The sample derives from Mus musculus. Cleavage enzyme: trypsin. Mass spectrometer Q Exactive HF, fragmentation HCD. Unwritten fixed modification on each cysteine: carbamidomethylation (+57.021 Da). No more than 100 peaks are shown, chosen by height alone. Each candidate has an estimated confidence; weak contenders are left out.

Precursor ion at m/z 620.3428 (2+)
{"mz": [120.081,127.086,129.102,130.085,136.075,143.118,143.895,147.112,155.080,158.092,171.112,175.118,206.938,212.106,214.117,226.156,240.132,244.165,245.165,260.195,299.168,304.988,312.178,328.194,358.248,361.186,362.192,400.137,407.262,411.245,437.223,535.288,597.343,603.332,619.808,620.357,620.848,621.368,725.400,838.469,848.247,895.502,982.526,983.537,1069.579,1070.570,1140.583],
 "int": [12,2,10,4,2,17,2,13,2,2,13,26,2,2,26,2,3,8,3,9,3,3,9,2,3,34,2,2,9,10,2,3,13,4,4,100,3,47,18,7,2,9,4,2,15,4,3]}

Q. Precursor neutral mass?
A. Applying (m/z − 1.00728) × 2 yields 1238.671 Da.

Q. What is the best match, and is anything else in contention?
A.
* VASSGLQSVVHR | 99%

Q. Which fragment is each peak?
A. 143.118 = a2; 158.092 = y1-NH3; 171.112 = b2; 175.118 = y1; 240.132 = b3-H2O; 299.168 = int GLQ; 312.178 = y2; 411.245 = y3; 535.288 = y10++; 597.343 = y5; 725.400 = y6; 895.502 = y8; 982.526 = y9; 983.537 = y9 iso1; 1069.579 = y10

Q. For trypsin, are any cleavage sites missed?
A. None.

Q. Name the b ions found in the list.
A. b2.

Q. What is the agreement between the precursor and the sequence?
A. Calculated m/z: 620.3438; error: -1.7 ppm.

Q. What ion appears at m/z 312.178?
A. m/z 312.178 corresponds to y2, i.e. the last 2 residues (HR), charge 1+.